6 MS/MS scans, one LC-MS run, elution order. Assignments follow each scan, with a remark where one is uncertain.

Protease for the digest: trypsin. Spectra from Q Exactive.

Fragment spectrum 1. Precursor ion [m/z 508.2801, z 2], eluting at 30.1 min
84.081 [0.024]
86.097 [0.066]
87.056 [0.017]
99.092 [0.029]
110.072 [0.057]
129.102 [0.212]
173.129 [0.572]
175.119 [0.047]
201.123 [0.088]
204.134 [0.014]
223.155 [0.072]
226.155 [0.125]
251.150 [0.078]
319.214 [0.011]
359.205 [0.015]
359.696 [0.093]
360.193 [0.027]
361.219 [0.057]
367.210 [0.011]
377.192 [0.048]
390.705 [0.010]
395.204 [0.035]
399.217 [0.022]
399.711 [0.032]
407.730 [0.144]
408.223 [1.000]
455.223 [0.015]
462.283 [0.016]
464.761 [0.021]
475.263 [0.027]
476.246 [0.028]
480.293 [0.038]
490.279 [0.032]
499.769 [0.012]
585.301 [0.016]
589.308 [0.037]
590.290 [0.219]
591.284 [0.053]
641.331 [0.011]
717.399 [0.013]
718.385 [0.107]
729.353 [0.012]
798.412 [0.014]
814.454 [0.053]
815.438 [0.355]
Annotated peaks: 175.119 is y1, 361.219 is y3, 476.246 is y4, 590.290 is y5, 718.385 is y6, 359.696 is y6++, 815.438 is y7, 408.223 is y7++, 464.761 is y8++, 201.123 is b2, 798.412 is y7-NH3, 399.217 is y7-H2O++, 399.711 is y7-NH3++, 173.129 is a2, 499.769 is precursor-NH3++, 226.155 is internal PK, 455.223 is internal PKNN[+0.9840], 84.081 is K-NH3 immonium, 86.097 is L/I immonium, 87.056 is N immonium
Likeliest peptide: SLPKNN[+0.9840]SVR
Match confidence: low
Not ruled out: SLPKN[+0.9840]NSVR (low)
These differ only in where the modification sits.
Neutral mass: 1014.546 Da

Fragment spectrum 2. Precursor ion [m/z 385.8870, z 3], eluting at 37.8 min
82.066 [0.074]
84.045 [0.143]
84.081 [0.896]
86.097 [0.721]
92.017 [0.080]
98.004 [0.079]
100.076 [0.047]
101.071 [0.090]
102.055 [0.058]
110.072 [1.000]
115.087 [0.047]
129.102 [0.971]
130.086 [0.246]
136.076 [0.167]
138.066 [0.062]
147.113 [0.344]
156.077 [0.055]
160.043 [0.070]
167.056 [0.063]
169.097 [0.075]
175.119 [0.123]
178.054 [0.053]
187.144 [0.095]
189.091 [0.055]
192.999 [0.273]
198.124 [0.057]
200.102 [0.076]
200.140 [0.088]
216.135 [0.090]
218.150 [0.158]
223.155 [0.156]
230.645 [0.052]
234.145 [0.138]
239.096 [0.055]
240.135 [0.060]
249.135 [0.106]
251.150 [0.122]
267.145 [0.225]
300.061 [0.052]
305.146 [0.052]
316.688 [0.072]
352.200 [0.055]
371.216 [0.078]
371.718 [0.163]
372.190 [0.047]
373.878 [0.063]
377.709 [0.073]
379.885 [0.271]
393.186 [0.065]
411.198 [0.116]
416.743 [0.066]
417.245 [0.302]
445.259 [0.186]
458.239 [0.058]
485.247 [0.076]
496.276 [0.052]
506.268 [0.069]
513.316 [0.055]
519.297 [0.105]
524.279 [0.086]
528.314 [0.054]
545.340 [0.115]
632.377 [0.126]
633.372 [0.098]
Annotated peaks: 147.113 is y1, 218.150 is y2, 417.245 is y4, 545.340 is y5, 632.377 is y6, 316.688 is y6++, 416.743 is y8++, 445.259 is y9++, 267.145 is b2, 411.198 is b4, 524.279 is b5, 129.102 is y1-H2O, 130.086 is y1-NH3, 200.140 is y2-H2O, 528.314 is y5-NH3, 249.135 is b2-H2O, 393.186 is b4-H2O, 506.268 is b5-H2O, 379.885 is precursor-H2O+++, 198.124 is internal SK-H2O, 200.102 is internal AQ, 216.135 is internal SK, 84.045 is Q-NH3 immonium, 84.081 is K-NH3 immonium, 86.097 is L/I immonium, 101.071 is Q immonium, 110.072 is H immonium
Likeliest peptide: H[+15.9949]IGSLSKAQAK
Match confidence: moderate
Neutral mass: 1154.639 Da

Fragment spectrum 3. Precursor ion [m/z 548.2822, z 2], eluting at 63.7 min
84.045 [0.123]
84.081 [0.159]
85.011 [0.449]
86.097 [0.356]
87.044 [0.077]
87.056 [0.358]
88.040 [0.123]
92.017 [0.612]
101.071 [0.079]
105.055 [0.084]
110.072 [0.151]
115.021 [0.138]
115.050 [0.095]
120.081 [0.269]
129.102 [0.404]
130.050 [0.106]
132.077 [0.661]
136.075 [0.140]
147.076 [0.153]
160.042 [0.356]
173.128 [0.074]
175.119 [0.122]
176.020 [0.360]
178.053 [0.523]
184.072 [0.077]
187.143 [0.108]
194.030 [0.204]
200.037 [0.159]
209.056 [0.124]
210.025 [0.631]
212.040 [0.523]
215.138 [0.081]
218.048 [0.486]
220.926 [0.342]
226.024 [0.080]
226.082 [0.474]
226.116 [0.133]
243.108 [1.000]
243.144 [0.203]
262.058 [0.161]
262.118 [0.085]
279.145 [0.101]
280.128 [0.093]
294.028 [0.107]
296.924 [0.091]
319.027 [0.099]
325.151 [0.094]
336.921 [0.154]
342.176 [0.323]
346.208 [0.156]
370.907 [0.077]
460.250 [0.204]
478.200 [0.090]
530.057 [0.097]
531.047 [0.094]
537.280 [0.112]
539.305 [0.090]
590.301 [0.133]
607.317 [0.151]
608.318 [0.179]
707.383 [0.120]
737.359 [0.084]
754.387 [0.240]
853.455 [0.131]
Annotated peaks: 147.076 is y1, 346.208 is y3, 460.250 is y4, 607.317 is y5, 754.387 is y6, 853.455 is y7, 243.108 is b2, 342.176 is b3, 130.050 is y1-NH3, 737.359 is y6-NH3, 226.082 is b2-NH3, 325.151 is b3-NH3, 87.056 is a1, 537.280 is internal FFNK, 84.045 is Q-NH3 immonium, 84.081 is K-NH3 immonium, 101.071 is Q immonium, 120.081 is F immonium
Likeliest peptide: NQVFFNKAQ
Match confidence: very high
Modifications: none
Precursor mass error: -1.0 ppm
Share of listed intensity explained: 30%
Neutral mass: 1094.550 Da

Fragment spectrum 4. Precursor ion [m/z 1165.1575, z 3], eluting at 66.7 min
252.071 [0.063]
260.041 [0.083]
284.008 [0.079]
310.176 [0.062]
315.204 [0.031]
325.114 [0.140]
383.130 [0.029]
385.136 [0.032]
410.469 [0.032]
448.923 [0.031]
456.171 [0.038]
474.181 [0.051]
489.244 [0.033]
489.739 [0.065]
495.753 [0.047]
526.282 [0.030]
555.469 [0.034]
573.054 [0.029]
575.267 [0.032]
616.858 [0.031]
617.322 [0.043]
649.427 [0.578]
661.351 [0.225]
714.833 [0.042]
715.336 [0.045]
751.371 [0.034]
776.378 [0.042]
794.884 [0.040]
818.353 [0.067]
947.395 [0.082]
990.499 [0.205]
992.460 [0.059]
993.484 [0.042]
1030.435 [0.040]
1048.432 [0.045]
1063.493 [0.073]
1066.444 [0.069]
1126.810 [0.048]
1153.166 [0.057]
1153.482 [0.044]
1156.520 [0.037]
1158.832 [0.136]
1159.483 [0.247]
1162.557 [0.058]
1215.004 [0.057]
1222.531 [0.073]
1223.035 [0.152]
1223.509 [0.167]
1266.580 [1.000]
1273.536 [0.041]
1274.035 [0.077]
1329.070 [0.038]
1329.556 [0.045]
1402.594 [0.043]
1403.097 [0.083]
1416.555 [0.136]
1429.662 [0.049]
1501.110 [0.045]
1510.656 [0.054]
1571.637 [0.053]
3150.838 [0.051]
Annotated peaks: 661.351 is y7, 776.378 is y8, 992.460 is y10, 1063.493 is y11, 1162.557 is y12, 714.833 is y14++, 1066.444 is y21++, 1273.536 is y25++, 474.181 is b5, 818.353 is b8, 947.395 is b9, 1416.555 is b27++, 315.204 is y3-H2O, 385.136 is b4-H2O, 456.171 is b5-H2O, 1030.435 is b10-H2O, 715.336 is y14++ iso1, 1274.035 is y25++ iso1
Likeliest peptide: DASEASKEETPSENGMNN[+0.9840]GDHEVASEDGPSSVSK via the M+1 peak
Match confidence: low
Not ruled out: DASEASKEETPSEN[+0.9840]GMNNGDHEVASEDGPSSVSK via the M+1 peak (low); DASEASKEETPSENGMN[+0.9840]NGDHEVASEDGPSSVSK via the M+1 peak (very low)
Neutral mass: 3492.451 Da (M+1 peak)

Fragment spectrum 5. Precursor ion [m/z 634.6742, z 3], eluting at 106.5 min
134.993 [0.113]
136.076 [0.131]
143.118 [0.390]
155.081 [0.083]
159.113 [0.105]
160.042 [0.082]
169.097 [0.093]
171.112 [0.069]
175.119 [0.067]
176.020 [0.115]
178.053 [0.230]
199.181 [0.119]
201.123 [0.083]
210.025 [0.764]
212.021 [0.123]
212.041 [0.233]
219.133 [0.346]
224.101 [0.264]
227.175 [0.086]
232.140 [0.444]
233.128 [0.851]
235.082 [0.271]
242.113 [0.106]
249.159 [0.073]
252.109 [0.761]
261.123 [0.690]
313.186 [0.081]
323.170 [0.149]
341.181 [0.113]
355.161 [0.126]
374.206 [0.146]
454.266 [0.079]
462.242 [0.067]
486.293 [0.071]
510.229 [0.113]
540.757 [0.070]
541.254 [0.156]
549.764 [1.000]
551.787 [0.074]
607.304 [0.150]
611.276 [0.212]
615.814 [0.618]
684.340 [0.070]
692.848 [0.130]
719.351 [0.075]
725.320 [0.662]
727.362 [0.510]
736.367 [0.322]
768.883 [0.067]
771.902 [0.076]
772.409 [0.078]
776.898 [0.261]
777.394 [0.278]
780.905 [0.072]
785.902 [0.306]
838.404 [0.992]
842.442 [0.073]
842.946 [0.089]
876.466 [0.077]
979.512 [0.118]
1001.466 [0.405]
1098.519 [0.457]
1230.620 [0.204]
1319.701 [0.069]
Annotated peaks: 219.133 is y2, 252.109 is b2, 462.242 is b4, 876.466 is b8, 551.787 is b10++, 1230.620 is b11, 615.814 is b11++, 692.848 is b13++, 736.367 is b14++, 785.902 is b15++, 842.442 is b16++, 201.123 is y2-H2O, 235.082 is b2-NH3, 772.409 is b7-NH3, 607.304 is b11-NH3++, 684.340 is b13-NH3++, 727.362 is b14-H2O++, 776.898 is b15-H2O++, 777.394 is b15-NH3++, 224.101 is internal PGS-H2O, 242.113 is internal PGS, 341.181 is internal PGSV, 355.161 is internal PEQ, 454.266 is internal PGSVI, 842.946 is b16++ iso1
Likeliest peptide: NHPIKAQSPEQPGSVILS
Match confidence: very high
Modifications: none
Precursor mass error: +0.1 ppm
Share of listed intensity explained: 36%
Neutral mass: 1901.001 Da

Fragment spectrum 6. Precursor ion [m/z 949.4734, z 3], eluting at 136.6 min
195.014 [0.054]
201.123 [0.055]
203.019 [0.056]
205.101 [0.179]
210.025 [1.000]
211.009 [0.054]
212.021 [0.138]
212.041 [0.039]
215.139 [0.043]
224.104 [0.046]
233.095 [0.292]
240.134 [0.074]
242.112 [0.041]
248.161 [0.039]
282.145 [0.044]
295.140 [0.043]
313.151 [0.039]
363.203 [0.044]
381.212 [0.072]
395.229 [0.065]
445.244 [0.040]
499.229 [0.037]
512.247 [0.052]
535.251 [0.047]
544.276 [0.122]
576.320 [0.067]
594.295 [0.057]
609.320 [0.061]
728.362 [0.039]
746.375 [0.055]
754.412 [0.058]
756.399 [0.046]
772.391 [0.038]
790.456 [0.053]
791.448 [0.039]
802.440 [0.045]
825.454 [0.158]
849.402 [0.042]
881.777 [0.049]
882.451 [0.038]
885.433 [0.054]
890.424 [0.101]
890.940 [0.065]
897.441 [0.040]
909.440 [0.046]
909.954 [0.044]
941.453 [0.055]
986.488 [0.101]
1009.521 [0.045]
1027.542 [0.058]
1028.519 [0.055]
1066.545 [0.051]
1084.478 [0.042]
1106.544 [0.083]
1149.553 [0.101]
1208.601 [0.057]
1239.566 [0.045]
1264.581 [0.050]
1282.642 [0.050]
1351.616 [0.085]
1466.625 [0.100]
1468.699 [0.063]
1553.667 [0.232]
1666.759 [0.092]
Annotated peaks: 1553.667 is y12, 1666.759 is y13, 890.424 is y14++, 1208.601 is y20++, 576.320 is b5-H2O
Likeliest peptide: LFLGYSATLTIIENICM[+15.9949]SEDERRR
Match confidence: low
Neutral mass: 2845.398 Da